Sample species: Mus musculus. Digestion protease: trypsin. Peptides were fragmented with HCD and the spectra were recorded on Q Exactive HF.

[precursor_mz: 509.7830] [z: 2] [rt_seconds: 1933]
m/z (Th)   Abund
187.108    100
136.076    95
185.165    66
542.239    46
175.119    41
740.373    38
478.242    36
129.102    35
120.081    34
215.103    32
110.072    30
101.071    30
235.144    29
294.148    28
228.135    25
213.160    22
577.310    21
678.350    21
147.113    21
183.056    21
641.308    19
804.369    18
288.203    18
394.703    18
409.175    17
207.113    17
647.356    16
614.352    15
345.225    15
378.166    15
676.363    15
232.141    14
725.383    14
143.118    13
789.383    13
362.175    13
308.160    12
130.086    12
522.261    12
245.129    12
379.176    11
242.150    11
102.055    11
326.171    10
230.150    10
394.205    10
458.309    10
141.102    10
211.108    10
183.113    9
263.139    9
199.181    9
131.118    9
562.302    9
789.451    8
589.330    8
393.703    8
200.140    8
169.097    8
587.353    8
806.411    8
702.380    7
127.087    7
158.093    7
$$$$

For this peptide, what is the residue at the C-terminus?
The residue is lysine (K).

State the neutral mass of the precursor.
That works out to 1017.551 Da: (m/z − 1.00728) × 2.

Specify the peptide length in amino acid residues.
A total of 9 residues.

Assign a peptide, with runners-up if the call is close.
1. VLQGVIDM(+15.99)K | 99%

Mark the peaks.
- 147.113: y1 +K
- 294.148: y2 +M(+15.99)
- 409.175: y3 +D
- 522.261: y4 +I
- 678.350: y6 +GV
- 806.411: y7 +Q
- 213.160: b2 +VL
- 129.102: y1-H2O
- 130.086: y1-NH3
- 230.150: y2-CH4SO
- 614.352: y6-CH4SO
- 789.383: y7-NH3
- 394.703: y7-H2O^2
- 185.165: a2
- 101.071: immonium Q
Looks chimeric with: DVYVYGM(+15.99)R, 2+, precursor 509.74. Ions: y1 175.119, b2 215.103, b3 378.166, y3 379.176, y4 542.239, y5 641.308, y6 804.369